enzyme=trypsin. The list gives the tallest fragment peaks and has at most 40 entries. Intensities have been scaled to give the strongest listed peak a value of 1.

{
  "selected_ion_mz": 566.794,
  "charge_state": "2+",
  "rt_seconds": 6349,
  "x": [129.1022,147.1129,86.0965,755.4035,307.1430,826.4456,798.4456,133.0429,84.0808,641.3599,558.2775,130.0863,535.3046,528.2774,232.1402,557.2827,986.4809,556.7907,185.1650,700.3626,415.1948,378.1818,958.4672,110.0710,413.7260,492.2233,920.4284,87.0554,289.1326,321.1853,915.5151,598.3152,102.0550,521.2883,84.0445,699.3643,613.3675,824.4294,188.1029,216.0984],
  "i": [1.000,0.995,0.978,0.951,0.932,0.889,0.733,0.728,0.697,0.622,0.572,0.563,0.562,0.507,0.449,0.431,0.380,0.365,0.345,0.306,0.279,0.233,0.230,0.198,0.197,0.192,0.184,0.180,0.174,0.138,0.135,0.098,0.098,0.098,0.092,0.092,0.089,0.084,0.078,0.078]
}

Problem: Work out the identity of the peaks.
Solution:
m/z 147.1129: y1
m/z 307.1430: y2
m/z 378.1818: y3
m/z 492.2233: y4
m/z 415.1948: b3
m/z 528.2774: b4
m/z 641.3599: b5
m/z 321.1853: b5^2+
m/z 755.4035: b6
m/z 826.4456: b7
m/z 413.7260: b7^2+
m/z 986.4809: b8
m/z 129.1022: y1-H2O
m/z 130.0863: y1-NH3
m/z 289.1326: y2-H2O
m/z 958.4672: y8-H2O
m/z 613.3675: a5
m/z 798.4456: a7
m/z 558.2775: parent-NH3^2+
m/z 84.0445: imm. E-H2O
m/z 84.0808: imm. K-NH3
m/z 86.0965: imm. L/I
m/z 87.0554: imm. N
m/z 102.0550: imm. E
m/z 133.0429: imm. C(cam)

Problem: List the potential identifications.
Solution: REEILNAC(cam)K - 0.99